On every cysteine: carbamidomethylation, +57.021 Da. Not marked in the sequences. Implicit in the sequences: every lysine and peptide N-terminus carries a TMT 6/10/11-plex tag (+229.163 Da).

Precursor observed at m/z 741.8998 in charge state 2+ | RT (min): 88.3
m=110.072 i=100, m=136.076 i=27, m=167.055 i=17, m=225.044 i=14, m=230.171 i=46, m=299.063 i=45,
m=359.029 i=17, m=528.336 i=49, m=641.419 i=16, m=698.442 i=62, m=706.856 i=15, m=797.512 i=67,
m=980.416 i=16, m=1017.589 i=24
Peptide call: LNALGVYGHYF
How sure: very strong, 99%
Calculated mass: 1481.7870 Da | Mass error: -1.3 ppm | Explained intensity: 76% | Backbone bonds with an ion: 5 of 10 | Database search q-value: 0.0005 | Protein match: Apolipoprotein A-II (apoa2, B3DFP9) | Species: Danio rerio | Observed mass: 1481.785 Da | Specificity: one end was not made by the enzyme
Fragment assignments: 110.07 is H immonium, 797.51 is b6, 698.44 is b5, 528.34 is b3, 230.17 is cleaved tag, 136.08 is Y immonium, 1017.59 is b8, 641.42 is b4

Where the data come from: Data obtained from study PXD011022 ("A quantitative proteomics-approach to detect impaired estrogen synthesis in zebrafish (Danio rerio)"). Sampled organism(s): Danio rerio. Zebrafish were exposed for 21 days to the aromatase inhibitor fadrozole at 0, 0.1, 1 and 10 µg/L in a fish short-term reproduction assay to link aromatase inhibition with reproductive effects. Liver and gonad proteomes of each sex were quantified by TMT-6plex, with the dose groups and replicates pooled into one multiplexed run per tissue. Sample details: material: testis; time: 21 days exposure. Digestion enzyme: trypsin. Acquisition instrument: Q Exactive.